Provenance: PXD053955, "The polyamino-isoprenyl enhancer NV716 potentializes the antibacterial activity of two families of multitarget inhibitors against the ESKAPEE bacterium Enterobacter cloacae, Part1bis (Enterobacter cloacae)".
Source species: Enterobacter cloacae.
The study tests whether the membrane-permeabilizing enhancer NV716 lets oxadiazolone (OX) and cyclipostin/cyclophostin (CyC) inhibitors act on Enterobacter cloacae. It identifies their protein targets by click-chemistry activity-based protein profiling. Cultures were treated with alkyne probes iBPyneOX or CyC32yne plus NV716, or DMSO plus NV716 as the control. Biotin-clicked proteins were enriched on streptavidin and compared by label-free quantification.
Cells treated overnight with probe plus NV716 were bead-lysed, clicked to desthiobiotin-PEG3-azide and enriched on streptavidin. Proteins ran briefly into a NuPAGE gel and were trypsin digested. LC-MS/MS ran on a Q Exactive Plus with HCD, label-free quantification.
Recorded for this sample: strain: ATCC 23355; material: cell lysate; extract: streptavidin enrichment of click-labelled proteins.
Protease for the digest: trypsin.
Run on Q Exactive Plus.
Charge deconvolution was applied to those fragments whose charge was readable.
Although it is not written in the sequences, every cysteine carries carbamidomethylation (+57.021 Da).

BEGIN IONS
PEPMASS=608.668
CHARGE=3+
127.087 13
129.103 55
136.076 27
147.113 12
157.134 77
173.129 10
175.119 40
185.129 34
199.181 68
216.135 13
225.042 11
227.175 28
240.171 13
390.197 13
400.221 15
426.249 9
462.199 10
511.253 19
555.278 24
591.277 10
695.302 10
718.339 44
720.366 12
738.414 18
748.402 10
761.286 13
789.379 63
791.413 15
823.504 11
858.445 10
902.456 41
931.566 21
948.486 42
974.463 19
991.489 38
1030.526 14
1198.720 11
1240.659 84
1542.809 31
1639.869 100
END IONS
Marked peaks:
147.113,y1
555.278,y5
718.339,y6
789.379,y7
902.456,y8
1030.526,y9
1240.659,y11
1542.809,y14
1639.869,y15
185.129,b2
129.103,y1-H2O
157.134,a2
216.135,internal-SK
400.221,internal-PSSK
511.253,internal-IAYY
136.076,Imm-Y
Proposed sequence: ALPSSKPLQIAYYSSAK 99%
PTMs: none
Molecular formula: C84H134N20O25
Theoretical neutral mass: 1822.9829 Da
Matched intensity: 59%
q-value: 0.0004
Taxon: Enterobacter cloacae